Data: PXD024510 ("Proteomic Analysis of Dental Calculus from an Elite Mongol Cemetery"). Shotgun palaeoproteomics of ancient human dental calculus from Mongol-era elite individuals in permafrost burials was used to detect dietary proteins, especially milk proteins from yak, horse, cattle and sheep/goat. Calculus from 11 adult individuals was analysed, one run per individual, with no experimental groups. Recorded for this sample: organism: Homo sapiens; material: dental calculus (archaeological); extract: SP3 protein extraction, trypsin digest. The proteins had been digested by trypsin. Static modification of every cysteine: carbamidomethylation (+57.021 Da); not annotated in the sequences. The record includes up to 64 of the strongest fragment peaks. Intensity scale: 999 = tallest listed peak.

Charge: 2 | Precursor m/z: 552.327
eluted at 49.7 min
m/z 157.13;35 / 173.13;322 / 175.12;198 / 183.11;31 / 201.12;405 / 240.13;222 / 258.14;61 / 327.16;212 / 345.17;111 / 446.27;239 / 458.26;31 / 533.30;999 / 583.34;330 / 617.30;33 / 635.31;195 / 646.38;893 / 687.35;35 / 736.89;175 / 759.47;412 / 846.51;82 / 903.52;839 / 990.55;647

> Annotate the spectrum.
a2 173.13, y1 175.12, b2-H2O 183.11, b2 201.12, b3-H2O 240.13, b3 258.14, b4-H2O 327.16, b4 345.17, y4 446.27, b5 458.26, y5 533.30, y6 646.38, y7 759.47, y8 846.51, y9 903.52, y10 990.55

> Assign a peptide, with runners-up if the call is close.
LSGSLLSGITR 0.99

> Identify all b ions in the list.
b2, b3, b4 and b5.

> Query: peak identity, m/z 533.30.
The ion y5 accounts for m/z 533.30: the last 5 residues (SGITR), charge 1+.

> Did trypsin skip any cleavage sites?
None were missed.